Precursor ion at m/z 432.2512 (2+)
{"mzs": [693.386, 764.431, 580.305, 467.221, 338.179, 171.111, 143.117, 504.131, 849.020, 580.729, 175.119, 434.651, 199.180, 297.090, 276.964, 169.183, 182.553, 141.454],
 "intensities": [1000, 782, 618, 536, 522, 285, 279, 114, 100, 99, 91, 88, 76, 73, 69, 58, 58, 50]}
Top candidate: VALIEYR
Match confidence: almost certain, 99%
Chemical formula: C40H66N10O11
Calculated mass: 862.4913 Da
Mass error: -3.9 ppm
Bond coverage: 6 of 6
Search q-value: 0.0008
Observed mass: 862.488 Da
Peptide ends: one end was not made by the enzyme
Stretches of unproven order: none
Fragment ions:
| m/z | ion |
|---|---|
| 175.12 | y1 |
| 338.18 | y2 |
| 467.22 | y3 |
| 580.31 | y4 |
| 693.39 | y5 |
| 764.43 | y6 |
| 171.11 | b2 |
| 143.12 | a2 |

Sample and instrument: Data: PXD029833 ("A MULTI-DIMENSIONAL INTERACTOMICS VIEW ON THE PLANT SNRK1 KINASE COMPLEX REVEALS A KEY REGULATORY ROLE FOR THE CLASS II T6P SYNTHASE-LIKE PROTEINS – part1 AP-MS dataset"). The sample was prepared from Arabidopsis thaliana. Digested with trypsin.